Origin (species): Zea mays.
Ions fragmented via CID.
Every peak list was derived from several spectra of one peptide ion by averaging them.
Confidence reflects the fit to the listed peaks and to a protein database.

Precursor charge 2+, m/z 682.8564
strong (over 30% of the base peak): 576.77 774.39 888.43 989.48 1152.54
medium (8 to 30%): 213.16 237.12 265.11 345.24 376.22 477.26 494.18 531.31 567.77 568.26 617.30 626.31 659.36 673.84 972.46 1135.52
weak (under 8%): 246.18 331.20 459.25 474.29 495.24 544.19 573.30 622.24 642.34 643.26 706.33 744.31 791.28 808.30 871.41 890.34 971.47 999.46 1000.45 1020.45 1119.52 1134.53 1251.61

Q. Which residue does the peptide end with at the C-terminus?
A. Lysine, i.e. K.

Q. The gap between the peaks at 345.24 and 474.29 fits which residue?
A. Gap: 129.05 | Match: glutamate (E) | Residue mass: 129.04

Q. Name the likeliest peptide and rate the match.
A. LVYTNDQGEVVK 99%

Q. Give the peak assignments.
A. y2+ = 246.18; y3+ = 345.24; y4+ = 474.29; y5+ = 531.31; y6+ = 659.36; y7+ = 774.39; y8+ = 888.43; y9+ = 989.48; y9++ = 495.24; y10+ = 1152.54; y10++ = 576.77; y11+ = 1251.61; y11++ = 626.31; b2+ = 213.16; b3+ = 376.22; b4+ = 477.26; b6+ = 706.33; b9+ = 1020.45; b10+ = 1119.52; y6-NH3+ = 642.34; y8-NH3+ = 871.41; y9-H2O+ = 971.47; y9-NH3+ = 972.46; y10-H2O+ = 1134.53; y10-NH3+ = 1135.52; y10-H2O++ = 567.77; y10-NH3++ = 568.26; y11-H2O++ = 617.30; b4-H2O+ = 459.25; b5-H2O+ = 573.30; precursor-H2O++ = 673.84; YT-CO internal = 237.12; YT internal = 265.11; YTND internal = 494.18

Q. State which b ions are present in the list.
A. b2, b3, b4, b6, b9 and b10.

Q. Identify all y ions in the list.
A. y2, y3, y4, y5, y6, y7, y8, y9, y10 and y11.